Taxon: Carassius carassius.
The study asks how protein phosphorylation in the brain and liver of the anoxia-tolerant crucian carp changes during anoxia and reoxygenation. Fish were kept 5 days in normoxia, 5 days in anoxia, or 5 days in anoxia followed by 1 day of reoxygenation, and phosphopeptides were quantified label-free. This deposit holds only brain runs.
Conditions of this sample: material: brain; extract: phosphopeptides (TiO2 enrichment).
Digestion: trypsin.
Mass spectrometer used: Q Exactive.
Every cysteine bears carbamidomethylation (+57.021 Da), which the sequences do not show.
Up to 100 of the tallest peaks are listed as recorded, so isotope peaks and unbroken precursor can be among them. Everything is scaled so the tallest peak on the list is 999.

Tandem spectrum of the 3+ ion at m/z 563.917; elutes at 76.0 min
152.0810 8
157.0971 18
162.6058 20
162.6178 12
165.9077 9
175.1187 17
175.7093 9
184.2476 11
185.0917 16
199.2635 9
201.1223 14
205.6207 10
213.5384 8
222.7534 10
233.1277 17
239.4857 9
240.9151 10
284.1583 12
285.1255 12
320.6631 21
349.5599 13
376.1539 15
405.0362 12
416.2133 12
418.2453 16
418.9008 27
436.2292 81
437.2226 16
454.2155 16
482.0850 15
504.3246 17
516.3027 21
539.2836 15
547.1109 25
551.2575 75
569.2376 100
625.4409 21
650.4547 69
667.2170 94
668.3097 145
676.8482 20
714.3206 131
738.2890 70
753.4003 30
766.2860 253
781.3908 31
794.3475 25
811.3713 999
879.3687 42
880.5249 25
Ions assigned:
175.1187 → y1
436.2292 → y3
551.2575 → y4
714.3206 → y5
811.3713 → y6
667.2170 → b5
766.2860 → b6
879.3687 → b7
794.3475 → y6-17
454.2155 → b4-98
569.2376 → b5-98
285.1255 → b5-98^2
668.3097 → b6-98
781.3908 → b7-98
738.2890 → a6
Match: NRNS[Phospho]DVIPYDFNR [99%]
Modifications: phosphorylation on S4
Chemical formula: C69H105N22O26P
Calculated mass: 1688.7308 Da
Backbone bonds with an ion: 7 of 12
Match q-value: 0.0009
Protein match: Receptor-type tyrosine-protein phosphatase C (LOC113039994, A0A6P6J1Q1)
Measured neutral mass: 1688.729 Da